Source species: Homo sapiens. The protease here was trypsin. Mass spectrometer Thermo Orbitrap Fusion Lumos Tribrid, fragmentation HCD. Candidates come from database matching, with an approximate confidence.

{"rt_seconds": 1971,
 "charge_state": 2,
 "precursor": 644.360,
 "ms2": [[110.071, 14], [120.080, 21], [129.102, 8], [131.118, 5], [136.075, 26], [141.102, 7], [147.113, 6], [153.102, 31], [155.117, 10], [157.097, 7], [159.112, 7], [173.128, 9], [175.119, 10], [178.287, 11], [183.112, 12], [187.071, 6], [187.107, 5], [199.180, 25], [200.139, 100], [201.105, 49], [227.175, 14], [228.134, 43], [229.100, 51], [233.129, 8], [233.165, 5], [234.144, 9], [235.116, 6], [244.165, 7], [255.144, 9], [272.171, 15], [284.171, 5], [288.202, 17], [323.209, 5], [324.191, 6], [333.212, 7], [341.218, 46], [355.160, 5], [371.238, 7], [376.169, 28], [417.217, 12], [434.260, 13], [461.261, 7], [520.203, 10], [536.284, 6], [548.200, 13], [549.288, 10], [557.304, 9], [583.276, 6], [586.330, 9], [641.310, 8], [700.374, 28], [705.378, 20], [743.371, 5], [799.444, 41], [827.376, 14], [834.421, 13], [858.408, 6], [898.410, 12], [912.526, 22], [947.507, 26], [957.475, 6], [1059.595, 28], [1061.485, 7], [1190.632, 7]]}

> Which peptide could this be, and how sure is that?
* NLILEGVDTVSK, 0.99

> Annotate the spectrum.
y1-H2O 129.10 | y1 147.11 | a2 200.14 | b2 228.13 | y2 234.14 | b3-H2O 323.21 | b3-NH3 324.19 | y3 333.21 | b3 341.22 | y4 434.26 | y5 549.29 | y7 705.38 | y8 834.42 | y9 947.51

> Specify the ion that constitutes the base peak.
The annotation at m/z 200.139 is a2, which stands for the first 2 residues (NL), charge 1+, minus CO.